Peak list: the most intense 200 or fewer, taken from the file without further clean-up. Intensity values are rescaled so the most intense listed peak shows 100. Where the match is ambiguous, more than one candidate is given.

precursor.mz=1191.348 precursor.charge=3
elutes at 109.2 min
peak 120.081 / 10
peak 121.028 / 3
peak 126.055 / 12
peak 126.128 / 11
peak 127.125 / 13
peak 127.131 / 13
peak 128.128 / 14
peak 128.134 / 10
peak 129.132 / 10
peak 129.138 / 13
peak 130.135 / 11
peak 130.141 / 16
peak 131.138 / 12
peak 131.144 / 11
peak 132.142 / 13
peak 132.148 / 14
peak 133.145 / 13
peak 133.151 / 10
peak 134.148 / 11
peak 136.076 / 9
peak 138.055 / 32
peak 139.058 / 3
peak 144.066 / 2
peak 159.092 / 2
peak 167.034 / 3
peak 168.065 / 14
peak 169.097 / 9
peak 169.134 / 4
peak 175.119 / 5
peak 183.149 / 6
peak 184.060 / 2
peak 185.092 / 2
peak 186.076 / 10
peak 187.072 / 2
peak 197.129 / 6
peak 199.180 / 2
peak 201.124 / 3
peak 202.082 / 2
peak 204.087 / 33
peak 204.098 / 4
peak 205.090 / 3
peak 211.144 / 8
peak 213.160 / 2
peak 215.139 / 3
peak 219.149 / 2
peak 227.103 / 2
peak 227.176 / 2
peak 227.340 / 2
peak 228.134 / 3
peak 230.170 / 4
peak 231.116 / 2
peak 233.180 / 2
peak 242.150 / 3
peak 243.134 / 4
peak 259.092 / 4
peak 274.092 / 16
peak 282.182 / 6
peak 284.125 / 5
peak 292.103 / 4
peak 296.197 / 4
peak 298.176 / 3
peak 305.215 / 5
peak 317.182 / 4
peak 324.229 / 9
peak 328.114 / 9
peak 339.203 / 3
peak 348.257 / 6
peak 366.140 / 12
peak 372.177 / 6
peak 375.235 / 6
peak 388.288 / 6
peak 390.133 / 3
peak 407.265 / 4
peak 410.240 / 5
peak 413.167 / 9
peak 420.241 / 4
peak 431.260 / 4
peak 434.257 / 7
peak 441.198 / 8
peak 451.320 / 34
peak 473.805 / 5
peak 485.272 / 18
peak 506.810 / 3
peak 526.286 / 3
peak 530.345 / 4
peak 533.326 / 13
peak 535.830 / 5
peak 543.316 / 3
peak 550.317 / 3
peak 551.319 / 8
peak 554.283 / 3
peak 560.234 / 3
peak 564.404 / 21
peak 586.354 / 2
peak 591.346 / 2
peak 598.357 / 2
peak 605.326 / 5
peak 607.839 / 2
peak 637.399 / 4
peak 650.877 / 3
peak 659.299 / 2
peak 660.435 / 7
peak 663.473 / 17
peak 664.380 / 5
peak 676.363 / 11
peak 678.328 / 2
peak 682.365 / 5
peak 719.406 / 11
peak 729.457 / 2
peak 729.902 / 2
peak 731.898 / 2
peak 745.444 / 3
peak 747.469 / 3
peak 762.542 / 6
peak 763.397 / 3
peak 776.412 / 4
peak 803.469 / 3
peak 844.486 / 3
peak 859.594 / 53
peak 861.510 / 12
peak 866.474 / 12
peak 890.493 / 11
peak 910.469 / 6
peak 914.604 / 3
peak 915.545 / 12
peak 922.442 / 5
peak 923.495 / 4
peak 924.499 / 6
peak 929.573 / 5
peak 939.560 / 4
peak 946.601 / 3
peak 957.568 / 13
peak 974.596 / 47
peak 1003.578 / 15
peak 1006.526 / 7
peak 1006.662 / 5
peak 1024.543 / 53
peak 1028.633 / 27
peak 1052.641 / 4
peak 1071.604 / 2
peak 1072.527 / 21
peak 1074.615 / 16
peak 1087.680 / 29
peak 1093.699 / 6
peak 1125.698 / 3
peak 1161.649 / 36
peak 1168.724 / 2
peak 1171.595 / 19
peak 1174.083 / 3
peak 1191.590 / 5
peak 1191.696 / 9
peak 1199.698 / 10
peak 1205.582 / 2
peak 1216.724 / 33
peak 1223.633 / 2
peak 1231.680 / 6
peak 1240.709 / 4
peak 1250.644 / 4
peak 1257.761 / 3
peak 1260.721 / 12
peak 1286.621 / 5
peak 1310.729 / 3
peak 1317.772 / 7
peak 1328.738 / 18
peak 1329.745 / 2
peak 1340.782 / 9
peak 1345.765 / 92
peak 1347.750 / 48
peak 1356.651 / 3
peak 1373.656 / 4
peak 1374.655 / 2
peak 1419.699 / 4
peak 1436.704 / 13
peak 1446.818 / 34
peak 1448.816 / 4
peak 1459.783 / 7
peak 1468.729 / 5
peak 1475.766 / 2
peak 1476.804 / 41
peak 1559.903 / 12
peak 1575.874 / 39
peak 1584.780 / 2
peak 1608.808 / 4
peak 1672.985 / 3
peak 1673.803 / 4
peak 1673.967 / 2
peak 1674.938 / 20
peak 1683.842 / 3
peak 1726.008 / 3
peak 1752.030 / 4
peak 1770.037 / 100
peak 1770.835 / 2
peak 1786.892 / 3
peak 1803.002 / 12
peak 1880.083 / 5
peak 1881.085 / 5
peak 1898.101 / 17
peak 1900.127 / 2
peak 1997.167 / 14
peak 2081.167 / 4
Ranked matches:
1. K[TMTpro]GGISNILEEMVVQPLLVSVSALTLATETVR (very strong)
PTMs: a TMTpro tag on K1 | Theoretical neutral mass: 3571.0231 Da | Bond coverage: 24 of 30 | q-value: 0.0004 | Protein match: T-complex protein 1 subunit delta (Cct4, Q7TPB1) | Residues: 497-527 | Species: Rattus norvegicus
Fragment assignments:
1770.037,y17
1345.765,b10
1347.750,y13
974.596,b7
1476.804,b11
1575.874,b12
1161.649,y11
1446.818,y14
1216.724,b9
1087.680,b8
1674.938,b13
1328.738,b10-NH3
1898.101,y18
1074.615,y10
130.141,reporter
1003.578,y9
1997.167,y19
132.148,reporter
128.128,reporter
127.131,reporter
132.142,reporter
133.145,reporter
127.125,reporter
129.138,reporter
957.568,b7-NH3
861.510,b6
131.138,reporter
1559.903,y15
1260.721,y12
1803.002,b14
134.148,reporter
890.493,y8
676.363,y6
130.135,reporter
126.128,reporter
131.144,reporter
128.134,reporter
129.132,reporter
133.151,reporter
1199.698,b9-NH3
324.229,internal PLL
211.144,internal PL
1459.783,b11-NH3
660.435,b4
1317.772,a10
372.177,internal LEE
183.149,internal PL-CO
197.129,internal LT-H2O
375.235,y3
535.830,b8-NH3++
175.119,y1
1881.085,y18-H2O isotope
305.215,tag ion
605.326,y5
1880.083,y18-H2O
664.380,b10-H2O++
1448.816,a11
1752.030,y17-H2O
431.260,b6++
243.134,internal LE
259.092,internal EE
1240.709,b21-H2O++
228.134,internal NI
339.203,internal QPL
390.133,internal EEM
747.469,b5
201.124,internal IS
844.486,b6-NH3
1672.985,y16
946.601,a7
215.139,internal LT
729.902,b11-H2O++
202.082,internal SN
231.116,internal MV
213.160,internal LV
729.457,b5-H2O
199.180,internal IL-CO
227.176,internal IL
1329.745,b10-NH3 isotope

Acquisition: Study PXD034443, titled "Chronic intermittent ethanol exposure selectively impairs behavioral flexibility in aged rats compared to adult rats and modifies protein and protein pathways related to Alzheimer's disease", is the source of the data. Species sampled: Rattus norvegicus. Sample details: material: hippocampus; time: young adult (8 weeks old at start); tmt mix: ethanol gavage and water gavage rats; fraction: 6. Digested with trypsin. MS/MS acquired on Q Exactive HF.